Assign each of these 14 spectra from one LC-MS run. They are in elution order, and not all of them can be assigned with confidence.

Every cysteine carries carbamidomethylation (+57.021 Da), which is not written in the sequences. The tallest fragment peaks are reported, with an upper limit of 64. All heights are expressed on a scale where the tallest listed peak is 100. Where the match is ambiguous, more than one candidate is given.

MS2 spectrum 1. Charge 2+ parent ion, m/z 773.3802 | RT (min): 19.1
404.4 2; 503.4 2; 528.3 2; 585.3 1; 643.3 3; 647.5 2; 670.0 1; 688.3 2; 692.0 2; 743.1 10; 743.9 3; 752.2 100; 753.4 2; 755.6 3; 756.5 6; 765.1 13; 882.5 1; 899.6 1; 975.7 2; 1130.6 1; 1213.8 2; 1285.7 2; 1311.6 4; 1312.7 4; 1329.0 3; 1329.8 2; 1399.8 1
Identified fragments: y4 = 404.4, b4 = 528.3, y6 = 647.5, b7-NH3 = 882.5, b7 = 899.6, y10-NH3 = 1130.6, b10 = 1213.8, b11-NH3 = 1311.6, b12 = 1399.8
Putative peptide: RLEEAK(+43.01)ENEADAK
Posterior probability: 0.65
Alternatives: (+43.01)-RLEEAKENEADAK - 0.25
Neutral mass: 1544.746 Da

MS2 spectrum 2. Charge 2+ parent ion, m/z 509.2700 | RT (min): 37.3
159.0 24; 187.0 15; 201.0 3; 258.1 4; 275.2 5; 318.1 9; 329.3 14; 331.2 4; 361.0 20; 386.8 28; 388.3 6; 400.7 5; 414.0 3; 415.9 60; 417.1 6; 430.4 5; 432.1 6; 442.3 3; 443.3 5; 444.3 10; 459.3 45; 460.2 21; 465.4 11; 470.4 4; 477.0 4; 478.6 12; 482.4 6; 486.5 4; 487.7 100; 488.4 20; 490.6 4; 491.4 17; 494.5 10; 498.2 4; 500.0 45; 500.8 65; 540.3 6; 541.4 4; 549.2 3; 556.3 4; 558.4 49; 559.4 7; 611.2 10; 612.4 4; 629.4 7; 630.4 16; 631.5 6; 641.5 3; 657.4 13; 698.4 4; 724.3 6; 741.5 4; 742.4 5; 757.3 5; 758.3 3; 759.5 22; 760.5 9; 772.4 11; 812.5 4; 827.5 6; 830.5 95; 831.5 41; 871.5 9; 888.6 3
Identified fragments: y6^2+ = 329.3, b3 = 361.0, y7^2+ or b7^2+ = 386.8, y8^2+ = 444.3, y4 = 459.3, b4 = 460.2, p-H2O^2+ = 500.0, y5 = 558.4, y5 isotope = 559.4, y6 = 657.4, y7 = 772.4, b8 = 871.5
Putative peptide: (+43.01)-SDDVVGRVK
Posterior probability: 0.85
Alternatives: none found
Matched intensity: 28%
Neutral mass: 1016.525 Da

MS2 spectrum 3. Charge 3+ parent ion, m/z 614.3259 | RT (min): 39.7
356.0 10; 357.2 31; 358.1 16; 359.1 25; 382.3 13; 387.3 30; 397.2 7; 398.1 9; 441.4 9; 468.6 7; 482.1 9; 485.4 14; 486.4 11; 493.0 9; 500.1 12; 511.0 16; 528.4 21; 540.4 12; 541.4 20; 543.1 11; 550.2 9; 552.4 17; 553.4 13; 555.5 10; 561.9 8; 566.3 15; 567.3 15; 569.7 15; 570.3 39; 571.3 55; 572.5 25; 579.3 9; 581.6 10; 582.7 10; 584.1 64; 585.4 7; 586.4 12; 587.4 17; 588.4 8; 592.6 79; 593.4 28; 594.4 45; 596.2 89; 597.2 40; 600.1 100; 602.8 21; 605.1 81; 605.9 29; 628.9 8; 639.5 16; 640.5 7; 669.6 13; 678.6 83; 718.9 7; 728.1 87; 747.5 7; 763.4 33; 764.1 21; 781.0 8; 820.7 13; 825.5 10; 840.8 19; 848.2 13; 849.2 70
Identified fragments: b4 = 387.3, y4 or y10-H2O^2+ = 485.4, b6 = 585.4, y12^2+ = 628.9, y13^2+ = 678.6, y14-H2O^2+ = 718.9, y14^2+ = 728.1, b15^2+ = 747.5, y15^2+ = 763.4, y16^2+ = 820.7, b17^2+ = 848.2, y17^2+ = 849.2
Putative peptide: (+43.01)-TGNAVVLRGSSSAIHSNK
Posterior probability: 0.55
Alternatives: none found
Neutral mass: 1839.956 Da

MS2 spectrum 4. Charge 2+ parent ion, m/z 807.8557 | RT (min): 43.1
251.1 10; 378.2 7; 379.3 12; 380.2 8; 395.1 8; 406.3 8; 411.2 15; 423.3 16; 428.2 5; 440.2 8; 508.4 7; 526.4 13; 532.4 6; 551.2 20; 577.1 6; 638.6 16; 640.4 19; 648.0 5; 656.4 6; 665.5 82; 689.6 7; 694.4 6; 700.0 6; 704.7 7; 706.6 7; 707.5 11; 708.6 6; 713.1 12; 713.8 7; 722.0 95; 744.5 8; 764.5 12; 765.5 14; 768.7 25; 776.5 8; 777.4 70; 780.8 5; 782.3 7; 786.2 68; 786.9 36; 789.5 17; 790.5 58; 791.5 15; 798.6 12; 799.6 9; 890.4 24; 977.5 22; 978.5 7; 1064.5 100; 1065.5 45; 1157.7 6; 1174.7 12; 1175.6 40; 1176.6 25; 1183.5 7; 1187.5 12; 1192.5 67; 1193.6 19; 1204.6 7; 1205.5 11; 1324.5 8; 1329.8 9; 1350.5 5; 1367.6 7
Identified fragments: a3 = 395.1, y3 = 411.2, b3 = 423.3, y4-H2O = 508.4, y4 = 526.4, b4 = 551.2, y5 = 640.4, y11-H2O^2+ = 656.4, y11^2+ = 665.5, y12^2+ = 722.0, y7 = 890.4, y8 = 977.5, y8 isotope = 978.5, y9 = 1064.5, y9 isotope = 1065.5, b10-NH3 = 1187.5, y10 = 1192.5, y10 isotope = 1193.6, b10 = 1204.6, y11 = 1329.8, b11-NH3 = 1350.5, b11 = 1367.6
Putative peptide: (+43.01)-ELHQSSSYNDYTK
Posterior probability: 0.85
Alternatives: none found
Matched intensity: 49%
Neutral mass: 1613.697 Da

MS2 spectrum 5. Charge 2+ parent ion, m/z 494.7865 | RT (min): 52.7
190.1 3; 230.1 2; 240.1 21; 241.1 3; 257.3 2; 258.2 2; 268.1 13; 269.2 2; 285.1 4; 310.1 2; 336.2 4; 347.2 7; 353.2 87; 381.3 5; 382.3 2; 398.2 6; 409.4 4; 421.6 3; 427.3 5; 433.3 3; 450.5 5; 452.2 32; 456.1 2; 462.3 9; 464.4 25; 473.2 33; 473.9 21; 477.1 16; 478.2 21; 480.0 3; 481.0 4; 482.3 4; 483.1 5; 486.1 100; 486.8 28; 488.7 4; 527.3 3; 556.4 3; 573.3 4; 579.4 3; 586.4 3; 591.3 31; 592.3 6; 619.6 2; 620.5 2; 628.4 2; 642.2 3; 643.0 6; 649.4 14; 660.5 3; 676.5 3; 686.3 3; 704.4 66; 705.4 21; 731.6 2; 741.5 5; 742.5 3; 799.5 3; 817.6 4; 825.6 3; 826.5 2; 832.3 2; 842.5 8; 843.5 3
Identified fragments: a2 = 257.3, b2-NH3 = 268.1, b2 = 285.1, y3 = 347.2, y6^2+ = 353.2, b3-NH3 = 381.3, b3 = 398.2, y4 = 462.3, p-H2O^2+ = 486.1, b4 = 527.3, y5-H2O = 573.3, y5 = 591.3, y5 isotope = 592.3, y6-H2O = 686.3, y6 = 704.4, y6 isotope = 705.4, y7-H2O = 799.5, b7 = 842.5, b7 isotope = 843.5
Putative peptide: (+43.01)-KLIEDSIK
Posterior probability: 0.55
Alternatives: K(+43.01)LIEDSIK - 0.35
Neutral mass: 987.558 Da

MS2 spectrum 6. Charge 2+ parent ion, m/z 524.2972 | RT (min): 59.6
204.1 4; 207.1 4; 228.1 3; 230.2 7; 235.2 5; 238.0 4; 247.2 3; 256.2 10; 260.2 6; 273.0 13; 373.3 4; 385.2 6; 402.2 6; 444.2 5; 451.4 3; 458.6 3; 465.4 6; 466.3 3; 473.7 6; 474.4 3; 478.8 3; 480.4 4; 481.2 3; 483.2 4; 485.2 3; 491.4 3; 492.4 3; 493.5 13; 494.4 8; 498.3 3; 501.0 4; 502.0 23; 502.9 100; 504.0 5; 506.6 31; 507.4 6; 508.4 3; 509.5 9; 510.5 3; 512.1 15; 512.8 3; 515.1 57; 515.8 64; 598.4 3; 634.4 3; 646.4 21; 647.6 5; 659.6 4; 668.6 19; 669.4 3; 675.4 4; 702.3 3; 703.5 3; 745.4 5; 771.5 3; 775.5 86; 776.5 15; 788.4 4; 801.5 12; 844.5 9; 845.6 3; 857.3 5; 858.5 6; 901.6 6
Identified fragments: b2-NH3 = 256.2, y2 = 260.2, b2 = 273.0, y3 = 373.3, b3-NH3 = 385.2, b3 = 402.2, y4 = 444.2, y5-NH3 = 498.3, y6 = 646.4, y6 isotope = 647.6, b6 = 675.4, y7 = 775.5, y7 isotope = 776.5, b7 = 788.4, b8 = 901.6
Putative peptide: TK(+43.01)EMAAILK
Posterior probability: 0.70
Alternatives: (+43.01)-TKEMAAILK - 0.15
Neutral mass: 1046.580 Da

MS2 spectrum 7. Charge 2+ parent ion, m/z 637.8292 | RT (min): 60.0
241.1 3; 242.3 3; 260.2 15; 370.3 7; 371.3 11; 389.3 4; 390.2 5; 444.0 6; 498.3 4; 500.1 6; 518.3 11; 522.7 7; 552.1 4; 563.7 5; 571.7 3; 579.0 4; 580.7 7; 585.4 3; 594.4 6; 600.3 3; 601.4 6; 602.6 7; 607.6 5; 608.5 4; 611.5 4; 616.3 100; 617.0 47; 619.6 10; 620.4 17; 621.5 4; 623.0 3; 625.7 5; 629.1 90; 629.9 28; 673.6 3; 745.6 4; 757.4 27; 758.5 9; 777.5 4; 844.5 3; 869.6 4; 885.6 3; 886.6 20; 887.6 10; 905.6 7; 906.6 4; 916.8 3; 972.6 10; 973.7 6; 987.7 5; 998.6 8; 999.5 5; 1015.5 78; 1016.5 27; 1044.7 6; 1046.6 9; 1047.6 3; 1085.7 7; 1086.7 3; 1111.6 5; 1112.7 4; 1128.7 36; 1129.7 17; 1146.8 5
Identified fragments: y2 = 260.2, b3 = 370.3, y3-H2O = 371.3, y3 = 389.3, b4 = 498.3, y4 = 518.3, p-H2O^2+ = 629.1, b6 = 757.4, b6 isotope = 758.5, y6 = 777.5, b7 = 886.6, b7 isotope = 887.6, y7 = 905.6, y7 isotope = 906.6, b8-NH3 = 998.6, b8-NH3 isotope = 999.5, b8 = 1015.5, b8 isotope = 1016.5, y8-NH3 = 1044.7, b9-NH3 = 1111.6, b9 = 1128.7, b9 isotope = 1129.7
Putative peptide: (+43.01)-AVRQMQEELK
Posterior probability: 0.90
Alternatives: none found
Matched intensity: 52%
Neutral mass: 1273.644 Da

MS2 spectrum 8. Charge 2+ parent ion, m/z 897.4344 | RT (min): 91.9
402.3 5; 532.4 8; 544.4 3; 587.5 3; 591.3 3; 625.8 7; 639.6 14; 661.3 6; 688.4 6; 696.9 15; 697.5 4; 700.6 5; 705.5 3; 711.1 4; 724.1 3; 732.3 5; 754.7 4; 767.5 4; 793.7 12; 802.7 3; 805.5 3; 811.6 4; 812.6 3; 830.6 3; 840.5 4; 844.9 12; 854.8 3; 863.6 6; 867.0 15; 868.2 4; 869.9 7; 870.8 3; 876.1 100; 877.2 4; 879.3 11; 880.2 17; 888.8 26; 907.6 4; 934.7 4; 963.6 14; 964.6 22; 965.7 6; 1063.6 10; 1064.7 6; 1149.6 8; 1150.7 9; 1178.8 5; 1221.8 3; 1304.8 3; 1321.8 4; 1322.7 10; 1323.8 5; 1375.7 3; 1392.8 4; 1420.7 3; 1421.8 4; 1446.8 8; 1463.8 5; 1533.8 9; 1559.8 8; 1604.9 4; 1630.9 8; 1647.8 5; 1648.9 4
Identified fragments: y10^2+ = 532.4, y6 = 544.4, y12^2+ = 639.6, y13^2+ or b13^2+ = 696.9, y7 = 700.6, y16^2+ = 840.5, y8 = 863.6, y9 = 934.7, y10 = 1063.6, y10 isotope = 1064.7, y11 = 1178.8, b14-NH3 = 1446.8, b14 = 1463.8, b15-NH3 = 1559.8, b16-NH3 = 1630.9, b16 = 1647.8, b16 isotope = 1648.9
Putative peptide: (+43.01)-ATADDVDEAYRAAALAK
Posterior probability: 0.90
Alternatives: none found
Matched intensity: 23%
Neutral mass: 1792.854 Da

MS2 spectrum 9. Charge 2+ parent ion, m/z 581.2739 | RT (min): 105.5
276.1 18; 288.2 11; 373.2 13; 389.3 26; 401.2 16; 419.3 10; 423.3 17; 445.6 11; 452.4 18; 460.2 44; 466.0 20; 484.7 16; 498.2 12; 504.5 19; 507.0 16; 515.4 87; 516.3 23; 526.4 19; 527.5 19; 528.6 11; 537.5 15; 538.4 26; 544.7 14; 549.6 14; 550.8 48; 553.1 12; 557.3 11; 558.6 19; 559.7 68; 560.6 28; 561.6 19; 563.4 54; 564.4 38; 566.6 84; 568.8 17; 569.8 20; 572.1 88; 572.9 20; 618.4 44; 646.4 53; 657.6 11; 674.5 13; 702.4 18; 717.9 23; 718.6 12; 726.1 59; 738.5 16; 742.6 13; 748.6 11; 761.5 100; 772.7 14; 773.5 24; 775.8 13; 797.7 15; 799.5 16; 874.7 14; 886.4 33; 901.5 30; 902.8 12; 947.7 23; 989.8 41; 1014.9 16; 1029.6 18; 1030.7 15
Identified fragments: y2 = 276.1, b2 = 288.2, a3 = 373.2, y3 = 389.3, b3 = 401.2, y4 = 460.2, b4-H2O = 498.2, p-H2O^2+ = 572.1, y5 = 646.4, b5 = 702.4, y6 = 761.5, b6 = 773.5, y7 = 874.7, b7 = 886.4, y8 = 989.8
Putative peptide: (+43.01)-EDLDWAIEK
Posterior probability: 0.85
Alternatives: none found
Matched intensity: 30%
Neutral mass: 1160.533 Da

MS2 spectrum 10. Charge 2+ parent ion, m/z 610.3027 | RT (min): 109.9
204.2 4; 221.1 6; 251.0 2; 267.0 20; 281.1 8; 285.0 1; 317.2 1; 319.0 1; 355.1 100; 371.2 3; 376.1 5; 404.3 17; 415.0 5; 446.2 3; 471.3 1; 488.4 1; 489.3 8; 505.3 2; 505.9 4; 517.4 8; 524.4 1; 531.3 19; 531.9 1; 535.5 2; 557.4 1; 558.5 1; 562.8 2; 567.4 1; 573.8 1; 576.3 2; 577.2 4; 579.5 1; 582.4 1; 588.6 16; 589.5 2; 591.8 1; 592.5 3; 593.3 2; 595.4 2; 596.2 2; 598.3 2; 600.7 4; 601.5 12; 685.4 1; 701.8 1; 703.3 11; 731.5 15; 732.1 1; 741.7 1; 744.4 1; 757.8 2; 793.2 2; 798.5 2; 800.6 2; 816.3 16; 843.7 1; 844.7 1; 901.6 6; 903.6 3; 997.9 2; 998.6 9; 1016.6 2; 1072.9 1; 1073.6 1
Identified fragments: y2 = 204.2, b3 = 376.1, y4 = 404.3, b4 = 489.3, y5 = 517.4, y10^2+ = 531.3, y6-H2O = 598.3, p-H2O^2+ = 601.5, b6 = 703.3, y7 = 731.5, b7-H2O = 798.5, b7 = 816.3, y9 = 901.6, b8 = 903.6, b9-H2O = 998.6
Putative peptide: (+43.01)-DCGLDVISIGK
Posterior probability: 0.90
Alternatives: none found
Matched intensity: 37%
Neutral mass: 1218.591 Da

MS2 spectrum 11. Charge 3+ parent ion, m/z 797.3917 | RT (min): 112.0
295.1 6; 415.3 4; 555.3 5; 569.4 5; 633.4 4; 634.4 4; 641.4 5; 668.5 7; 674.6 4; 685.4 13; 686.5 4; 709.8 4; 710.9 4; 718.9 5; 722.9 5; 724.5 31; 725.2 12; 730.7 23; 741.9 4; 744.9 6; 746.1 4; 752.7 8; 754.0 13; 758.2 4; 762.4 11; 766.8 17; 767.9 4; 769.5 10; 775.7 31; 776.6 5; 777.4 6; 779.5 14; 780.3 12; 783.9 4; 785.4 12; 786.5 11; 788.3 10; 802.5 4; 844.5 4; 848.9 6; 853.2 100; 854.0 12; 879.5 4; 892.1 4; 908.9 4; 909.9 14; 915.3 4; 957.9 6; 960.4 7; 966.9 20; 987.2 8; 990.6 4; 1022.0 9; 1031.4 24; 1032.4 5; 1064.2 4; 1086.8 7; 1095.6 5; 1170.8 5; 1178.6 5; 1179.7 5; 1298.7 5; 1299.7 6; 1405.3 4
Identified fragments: b5-NH3 = 555.3, b6 = 685.4, b6 isotope = 686.5, y19^3+ = 730.7, b7-NH3 = 769.5, y15^2+ = 853.2, b16^2+ = 908.9, y16^2+ = 909.9, y17^2+ = 966.9, y18^2+ = 1031.4, y19^2+ = 1095.6
Putative peptide: AEQENITPQ(+0.98)EYVDRAAADIQK
Posterior probability: 0.40
Alternatives: AEQENITPQEYVDRAAADIQK via the M+1 peak - 0.30; AEQEN(+0.98)ITPQEYVDRAAADIQK - 0.20
Neutral mass: 2389.153 Da

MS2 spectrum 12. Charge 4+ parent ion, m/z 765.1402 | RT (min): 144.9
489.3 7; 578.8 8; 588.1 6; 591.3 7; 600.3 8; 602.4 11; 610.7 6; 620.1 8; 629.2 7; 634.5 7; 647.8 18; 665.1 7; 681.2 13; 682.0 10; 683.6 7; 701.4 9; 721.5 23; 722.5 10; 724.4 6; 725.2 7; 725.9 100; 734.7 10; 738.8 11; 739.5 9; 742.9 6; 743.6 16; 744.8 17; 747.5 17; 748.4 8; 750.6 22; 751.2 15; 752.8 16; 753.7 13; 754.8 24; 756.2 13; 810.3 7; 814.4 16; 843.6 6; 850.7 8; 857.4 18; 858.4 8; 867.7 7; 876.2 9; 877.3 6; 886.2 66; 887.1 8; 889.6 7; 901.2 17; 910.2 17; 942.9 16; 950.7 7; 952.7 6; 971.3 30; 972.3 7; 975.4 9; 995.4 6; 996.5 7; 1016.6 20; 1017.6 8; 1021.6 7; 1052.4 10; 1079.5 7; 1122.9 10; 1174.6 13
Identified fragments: y5 = 489.3, b5 = 600.3, y6 = 602.4, y11^2+ = 620.1, y18^3+ = 647.8, b6 = 701.4, y7-H2O = 721.5, y7-H2O isotope = 722.5, b14^2+ = 738.8, y7 = 739.5, b7 = 814.4, y15^2+ or b23^3+ = 857.4, y8 = 867.7, y16^2+ = 886.2, y17^2+ = 942.9, y18^2+ = 971.3, b18^2+ = 975.4, y9 = 996.5, b9 = 1016.6, b9 isotope = 1017.6, y19^2+ = 1021.6, y21^2+ = 1122.9, b11 = 1174.6
Putative peptide: (+43.01)-DARTLTISDTGIGMTKDELEQHLGTIAK
Posterior probability: 0.75
Alternatives: none found
Neutral mass: 3056.532 Da

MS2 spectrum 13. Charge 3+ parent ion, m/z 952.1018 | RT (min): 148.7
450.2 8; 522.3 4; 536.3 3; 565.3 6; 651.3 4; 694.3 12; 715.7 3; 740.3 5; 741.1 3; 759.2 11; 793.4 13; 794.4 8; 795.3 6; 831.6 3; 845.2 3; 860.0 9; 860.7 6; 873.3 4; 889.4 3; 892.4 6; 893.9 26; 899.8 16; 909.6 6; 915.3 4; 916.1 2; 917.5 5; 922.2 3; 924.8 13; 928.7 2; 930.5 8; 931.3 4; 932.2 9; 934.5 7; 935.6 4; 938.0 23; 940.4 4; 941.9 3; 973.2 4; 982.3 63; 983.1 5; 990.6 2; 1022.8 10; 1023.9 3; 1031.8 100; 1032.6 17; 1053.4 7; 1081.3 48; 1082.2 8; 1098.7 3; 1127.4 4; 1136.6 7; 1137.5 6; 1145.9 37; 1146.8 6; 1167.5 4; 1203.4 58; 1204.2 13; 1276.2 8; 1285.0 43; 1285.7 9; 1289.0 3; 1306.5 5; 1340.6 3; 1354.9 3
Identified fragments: b3 = 450.2, b4 = 565.3, b5 = 694.3, y14^2+ = 759.2, b6 = 793.4, y16^2+ = 860.0, b7 = 892.4, y24^3+ = 899.8, y17^2+ = 924.8, y18^2+ = 982.3, y19-H2O^2+ or y19-NH3^2+ = 1022.8, y19^2+ = 1031.8, y20^2+ = 1081.3, y21^2+ = 1145.9, y22^2+ = 1203.4, y23^2+ = 1285.0
Putative peptide: (+43.01)-DQYDEVVDEMASYAESLRQGAGLHK
Posterior probability: 0.90
Alternatives: none found
Matched intensity: 61%
Neutral mass: 2853.284 Da

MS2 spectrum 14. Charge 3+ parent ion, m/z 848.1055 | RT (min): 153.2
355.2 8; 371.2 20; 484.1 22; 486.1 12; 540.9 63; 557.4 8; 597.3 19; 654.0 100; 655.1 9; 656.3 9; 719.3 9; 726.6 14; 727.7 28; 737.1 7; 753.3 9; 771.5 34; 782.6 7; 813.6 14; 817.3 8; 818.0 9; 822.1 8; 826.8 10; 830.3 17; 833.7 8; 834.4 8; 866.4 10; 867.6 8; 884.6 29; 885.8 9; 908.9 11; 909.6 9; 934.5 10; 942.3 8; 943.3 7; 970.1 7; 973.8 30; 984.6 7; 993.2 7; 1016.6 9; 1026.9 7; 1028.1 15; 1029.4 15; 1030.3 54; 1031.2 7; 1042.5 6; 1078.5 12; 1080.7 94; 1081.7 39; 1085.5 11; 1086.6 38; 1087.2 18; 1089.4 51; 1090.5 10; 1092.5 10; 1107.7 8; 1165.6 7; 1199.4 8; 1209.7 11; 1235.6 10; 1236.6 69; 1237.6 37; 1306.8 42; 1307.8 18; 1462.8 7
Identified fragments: y3-H2O = 355.2, b3 = 371.2, b4 = 484.1, y4 = 486.1, y10^2+ = 540.9, y5 = 557.4, b5 = 597.3, y12^2+ = 654.0, b6 = 726.6, y13^2+ = 727.7, y7 = 771.5, b7 = 813.6, b14^2+ = 830.3, y8-H2O = 866.4, y8 = 884.6, y8 isotope = 885.8, y16^2+ = 908.9, y17^2+ = 973.8, b17-H2O^2+ = 984.6, b18^2+ = 1029.4, y18^2+ = 1030.3, y10 = 1080.7, y10 isotope = 1081.7, b19^2+ = 1085.5, y19^2+ = 1086.6, b9 = 1089.4, b9 isotope = 1090.5, y11 = 1209.7, b10 = 1236.6, b10 isotope = 1237.6, y12 = 1306.8, y12 isotope = 1307.8, b12 = 1462.8
Putative peptide: (+43.01)-DLVILESM(+15.99)EFPEPVIDVAIEPK
Posterior probability: 0.85
Alternatives: none found
Matched intensity: 78%
Neutral mass: 2541.295 Da

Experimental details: organism=Bacillus subtilis subsp. subtilis str. 168. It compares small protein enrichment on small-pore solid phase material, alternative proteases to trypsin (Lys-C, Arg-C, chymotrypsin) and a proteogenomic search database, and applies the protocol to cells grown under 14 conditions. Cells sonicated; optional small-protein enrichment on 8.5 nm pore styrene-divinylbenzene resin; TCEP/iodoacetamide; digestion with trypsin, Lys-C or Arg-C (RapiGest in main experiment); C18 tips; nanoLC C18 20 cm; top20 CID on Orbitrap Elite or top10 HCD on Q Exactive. Digestion: trypsin. Precursor fragmentation: CID. Fragment masses are of low resolution, good to about 0.5 m/z.